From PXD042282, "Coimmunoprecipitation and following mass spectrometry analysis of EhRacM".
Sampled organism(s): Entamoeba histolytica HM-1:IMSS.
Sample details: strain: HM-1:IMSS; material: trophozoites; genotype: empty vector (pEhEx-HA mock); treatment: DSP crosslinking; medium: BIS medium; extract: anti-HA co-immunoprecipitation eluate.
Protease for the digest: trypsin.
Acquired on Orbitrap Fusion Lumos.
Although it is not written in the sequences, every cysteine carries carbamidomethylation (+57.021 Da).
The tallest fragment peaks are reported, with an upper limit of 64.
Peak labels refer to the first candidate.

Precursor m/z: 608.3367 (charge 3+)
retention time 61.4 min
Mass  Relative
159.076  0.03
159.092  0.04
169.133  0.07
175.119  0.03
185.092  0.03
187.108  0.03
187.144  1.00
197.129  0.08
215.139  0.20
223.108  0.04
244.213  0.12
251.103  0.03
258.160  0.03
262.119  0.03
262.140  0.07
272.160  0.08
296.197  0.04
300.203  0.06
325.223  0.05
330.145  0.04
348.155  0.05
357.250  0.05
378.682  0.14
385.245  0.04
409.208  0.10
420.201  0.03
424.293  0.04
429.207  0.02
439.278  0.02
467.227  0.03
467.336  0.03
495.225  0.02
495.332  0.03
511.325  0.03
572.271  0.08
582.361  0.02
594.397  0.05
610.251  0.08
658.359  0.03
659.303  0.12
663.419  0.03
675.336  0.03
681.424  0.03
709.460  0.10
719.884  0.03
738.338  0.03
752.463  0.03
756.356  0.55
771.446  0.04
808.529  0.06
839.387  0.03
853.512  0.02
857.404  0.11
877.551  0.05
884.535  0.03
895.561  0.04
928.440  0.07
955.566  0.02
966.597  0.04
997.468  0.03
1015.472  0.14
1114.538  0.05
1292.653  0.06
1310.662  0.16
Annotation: y(2) +DK = 262.140; y(3) +F = 409.208; y(4) +Y = 572.271; y(5) +S = 659.303; y(6) +P = 756.356; y(6)^2 = 378.682; y(7) +T = 857.404; y(7)^2 = 429.207; y(8) +A = 928.440; y(9) +S = 1015.472; y(10) +V = 1114.538; y(12) +PV = 1310.662; y(13)^2 +K = 719.884; b(2) +TI = 215.139; b(3) +G = 272.160; b(4) +I = 385.245; b(7) +KPV = 709.460; b(8) +V = 808.529; b(9) +S = 895.561; b(10) +A = 966.597; y(7)-H2O = 839.387; y(7)-H2O^2 = 420.201; y(9)-H2O = 997.468; y(12)-H2O = 1292.653; b(2)-H2O = 197.129; b(5)-H2O = 495.332; b(9)-H2O = 877.551; b(9)-H2O^2 = 439.278; a(2) = 187.144; a(4) = 357.250; int. SA = 159.076; int. PS = 185.092; int. VS = 187.108; int. SY-CO = 223.108; int. SY = 251.103; int. PVV = 296.197; int. KPV = 325.223; int. PSY-H2O = 330.145; int. PSY = 348.155; int. KPVV = 424.293; int. PSYF = 495.225; int. PSYFD = 610.251
Best hit: TIGIKPVVSATPSYFDK [99%]
Modified residues: none
Elemental formula: C85H135N19O25
Monoisotopic mass: 1821.9877 Da
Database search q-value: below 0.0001
From protein: adenylyl-sulfate kinase (EHI_179080, C4LUW9)
Protein positions: 247-263
Protein's organism: Entamoeba histolytica